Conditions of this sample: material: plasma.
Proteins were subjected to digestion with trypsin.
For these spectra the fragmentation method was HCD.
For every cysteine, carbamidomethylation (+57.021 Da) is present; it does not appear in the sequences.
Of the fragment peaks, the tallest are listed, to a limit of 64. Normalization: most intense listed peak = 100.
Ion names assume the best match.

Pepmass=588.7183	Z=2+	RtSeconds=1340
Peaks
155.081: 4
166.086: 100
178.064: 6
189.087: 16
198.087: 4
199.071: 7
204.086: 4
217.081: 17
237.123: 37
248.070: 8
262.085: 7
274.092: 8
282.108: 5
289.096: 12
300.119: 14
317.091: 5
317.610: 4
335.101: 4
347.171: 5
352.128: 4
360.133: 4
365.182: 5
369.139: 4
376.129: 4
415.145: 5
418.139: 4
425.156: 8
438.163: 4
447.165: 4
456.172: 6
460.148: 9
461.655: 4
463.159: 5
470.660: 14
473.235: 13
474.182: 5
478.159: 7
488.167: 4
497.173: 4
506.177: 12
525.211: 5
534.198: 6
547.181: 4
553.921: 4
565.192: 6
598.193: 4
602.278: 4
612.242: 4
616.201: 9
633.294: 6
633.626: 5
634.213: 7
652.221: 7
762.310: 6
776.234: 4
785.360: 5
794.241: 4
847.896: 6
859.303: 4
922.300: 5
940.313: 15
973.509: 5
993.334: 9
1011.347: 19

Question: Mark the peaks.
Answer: y1 +F = 166.086, y2 +A = 237.123, y3 +Q = 365.182, y4 +C = 525.211, y5 +S = 612.242, y7 +CS = 859.303, b2 +DT = 217.081, b4 +TC = 478.159, b5 +S = 565.192, b6 +S = 652.221, b8 +CQ = 940.313, b9 +A = 1011.347, y3-H2O = 347.171, b2-H2O = 199.071, b3-H2O = 300.119, b4-H2O = 460.148, b5-H2O = 547.181, b6-H2O = 634.213, b7-H2O = 794.241, b8-H2O = 922.300, b9-H2O = 993.334, a2 = 189.087, int CS = 248.070, int TC = 262.085, int CQ = 289.096, int CSS-H2O = 317.091, int CSS = 335.101, int CQA = 360.133, int SCQ = 376.129, int SCQA = 447.165, int SSCQ = 463.159

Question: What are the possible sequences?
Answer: DTTCSSCQAF (prob. 0.99)

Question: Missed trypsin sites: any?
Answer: No, none.

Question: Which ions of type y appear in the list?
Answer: y1, y2, y3, y4, y5 and y7.

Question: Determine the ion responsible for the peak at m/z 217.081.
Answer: m/z 217.081 is b2: the first 2 residues (DT), charge 1+.